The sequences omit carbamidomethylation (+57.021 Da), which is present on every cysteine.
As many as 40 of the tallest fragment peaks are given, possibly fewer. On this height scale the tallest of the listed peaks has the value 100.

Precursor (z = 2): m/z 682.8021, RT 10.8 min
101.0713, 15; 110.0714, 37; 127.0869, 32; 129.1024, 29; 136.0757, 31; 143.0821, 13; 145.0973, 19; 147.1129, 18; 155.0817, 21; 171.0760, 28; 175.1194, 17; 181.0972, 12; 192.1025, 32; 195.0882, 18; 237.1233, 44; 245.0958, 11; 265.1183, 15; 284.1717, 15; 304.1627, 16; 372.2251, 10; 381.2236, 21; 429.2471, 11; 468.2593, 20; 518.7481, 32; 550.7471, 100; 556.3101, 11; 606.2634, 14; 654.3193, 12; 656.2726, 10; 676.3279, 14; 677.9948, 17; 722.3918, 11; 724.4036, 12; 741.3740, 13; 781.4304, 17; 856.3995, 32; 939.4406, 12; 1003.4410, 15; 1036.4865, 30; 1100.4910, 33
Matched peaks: y1 +K at 147.1129, y2 +H at 284.1717, y3 +P at 381.2236, y4 +S at 468.2593, y6 +CI at 741.3740, y7 +D at 856.3995, y8 +M(ox) at 1003.4410, y9 +P at 1100.4910, y9^2 at 550.7471, b2 +YT at 265.1183, y1-H2O at 129.1024, y8-CH4SO at 939.4406, y9-CH4SO at 1036.4865, y9-CH4SO^2 at 518.7481, a2 at 237.1233, internal PM(ox) at 245.0958, imm. H at 110.0714, imm. Y at 136.0757
Proposed sequence: YTPM(ox)DCISPHK, probability 0.99
Theoretical neutral mass: 1363.5901 Da
Precursor mass error: -0.3 ppm
Explained intensity: 58%
Backbone bonds with an ion: 8 of 10
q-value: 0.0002
Precursor neutral mass: 1363.590 Da
Residues the ladder does not order: Y1-T2, C6-I7

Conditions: Digestion of the proteins employed trypsin. These spectra were measured on Orbitrap Exploris 480.